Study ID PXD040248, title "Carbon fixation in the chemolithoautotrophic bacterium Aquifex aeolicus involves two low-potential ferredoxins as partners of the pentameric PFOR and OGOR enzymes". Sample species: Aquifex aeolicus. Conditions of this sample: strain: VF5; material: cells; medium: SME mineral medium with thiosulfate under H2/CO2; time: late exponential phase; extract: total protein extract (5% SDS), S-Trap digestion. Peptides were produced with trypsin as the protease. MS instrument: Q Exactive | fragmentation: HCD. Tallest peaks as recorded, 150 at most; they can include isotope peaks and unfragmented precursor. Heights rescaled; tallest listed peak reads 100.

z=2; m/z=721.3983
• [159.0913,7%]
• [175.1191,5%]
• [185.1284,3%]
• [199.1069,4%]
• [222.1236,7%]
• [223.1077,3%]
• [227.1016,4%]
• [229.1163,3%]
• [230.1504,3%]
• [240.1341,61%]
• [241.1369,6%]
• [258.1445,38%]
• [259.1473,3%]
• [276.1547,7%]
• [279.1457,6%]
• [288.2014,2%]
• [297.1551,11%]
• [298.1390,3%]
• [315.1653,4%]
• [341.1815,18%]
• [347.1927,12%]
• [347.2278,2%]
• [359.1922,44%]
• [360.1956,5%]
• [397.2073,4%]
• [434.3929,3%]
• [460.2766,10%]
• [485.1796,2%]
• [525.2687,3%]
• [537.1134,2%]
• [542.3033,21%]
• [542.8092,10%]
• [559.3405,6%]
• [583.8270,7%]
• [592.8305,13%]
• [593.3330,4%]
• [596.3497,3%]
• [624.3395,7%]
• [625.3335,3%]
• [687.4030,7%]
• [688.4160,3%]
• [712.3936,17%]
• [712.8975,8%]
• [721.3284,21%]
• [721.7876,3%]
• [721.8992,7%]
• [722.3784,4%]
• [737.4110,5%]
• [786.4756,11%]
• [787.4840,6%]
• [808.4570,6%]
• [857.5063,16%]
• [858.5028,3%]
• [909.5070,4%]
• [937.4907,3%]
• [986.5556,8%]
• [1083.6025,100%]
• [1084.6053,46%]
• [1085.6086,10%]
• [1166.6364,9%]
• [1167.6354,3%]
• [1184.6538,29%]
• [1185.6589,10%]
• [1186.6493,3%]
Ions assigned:
* 276.15 = y2 +EK
* 347.19 = y3 +A
* 460.28 = y4 +L
* 559.34 = y5 +V
* 687.40 = y6 +Q
* 786.48 = y7 +V
* 857.51 = y8 +A
* 986.56 = y9 +E
* 1083.60 = y10 +P
* 542.30 = y10++
* 1184.65 = y11 +T
* 592.83 = y11++
* 258.14 = b2 +EK
* 359.19 = b3 +T
* 1166.64 = b11
* 583.83 = b11++
* 240.13 = b2-H2O
* 341.18 = b3-H2O
* 230.15 = a2
* 712.39 = parent-H2O++
* 185.13 = LA internal
* 199.11 = TP internal
* 227.10 = PE internal
* 298.14 = PEA internal
* 397.21 = PEAV internal
* 525.27 = PEAVQ internal
* 241.14 = b2-H2O isotope
* 259.15 = b2 isotope
* 360.20 = b3 isotope
* 542.81 = y10++ isotope
* 593.33 = y11++ isotope
* 712.90 = parent-H2O++ isotope
* 787.48 = y7 isotope
* 858.50 = y8 isotope
* 1084.61 = y10 isotope
* 1085.61 = y10 2nd isotope
* 1167.64 = b11 isotope
* 1185.66 = y11 isotope
Rank 1: EKTPEAVQVLAEK 0.99
Modifications: none
Theoretical neutral mass: 1440.7824 Da
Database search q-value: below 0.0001
Protein: Uncharacterized protein aq_1873 (aq_1873, O67720)
Position in protein: 319-331
Measured neutral mass: 1440.782 Da